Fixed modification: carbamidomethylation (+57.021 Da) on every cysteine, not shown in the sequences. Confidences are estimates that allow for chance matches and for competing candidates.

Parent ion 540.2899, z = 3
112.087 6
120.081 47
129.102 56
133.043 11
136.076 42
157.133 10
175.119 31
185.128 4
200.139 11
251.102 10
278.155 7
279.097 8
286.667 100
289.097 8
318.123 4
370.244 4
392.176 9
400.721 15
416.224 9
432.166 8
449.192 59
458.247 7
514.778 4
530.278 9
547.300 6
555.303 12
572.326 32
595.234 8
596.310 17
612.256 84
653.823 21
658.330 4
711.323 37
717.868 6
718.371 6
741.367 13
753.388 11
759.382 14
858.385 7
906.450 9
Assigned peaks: 112.087 -> imm R-NH3, 136.076 -> imm Y, 157.133 -> a2, 175.119 -> y1, 185.128 -> b2, 200.139 -> int. AK, 251.102 -> int. DY-CO, 278.155 -> y5-NH3++, 279.097 -> int. DY, 286.667 -> y5++, 400.721 -> y7++, 458.247 -> y4-NH3, 514.778 -> y9++, 555.303 -> y5-NH3, 572.326 -> y5, 596.310 -> y10++, 653.823 -> y11++, 717.868 -> y12++, 718.371 -> y12++ M+1, 753.388 -> y13++
Candidates:
- IAKDYLDLDPSGRR [near certain, 99%]
Molecular formula: C70H115N21O23 | Theoretical neutral mass: 1617.8475 Da | Precursor mass error: +0.2 ppm | Share of listed intensity explained: 47% | Cleavages seen: 8 of 13 | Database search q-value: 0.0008 | From protein: Gelsolin (LOC106584171, A0A1S3PAL0) | Residues: 667-680 | Protein's organism: Salmo salar | Precursor neutral mass: 1617.848 Da | Order not shown by the fragments: L6-D7, L8-D9, P10-R13

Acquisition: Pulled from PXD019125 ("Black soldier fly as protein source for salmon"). The sample derives from Salmo salar. Experimental condition: material: skin mucus; time: 7 weeks of feeding. Enzymatic digestion was performed using trypsin. Which instrument and fragmentation? Q Exactive and HCD.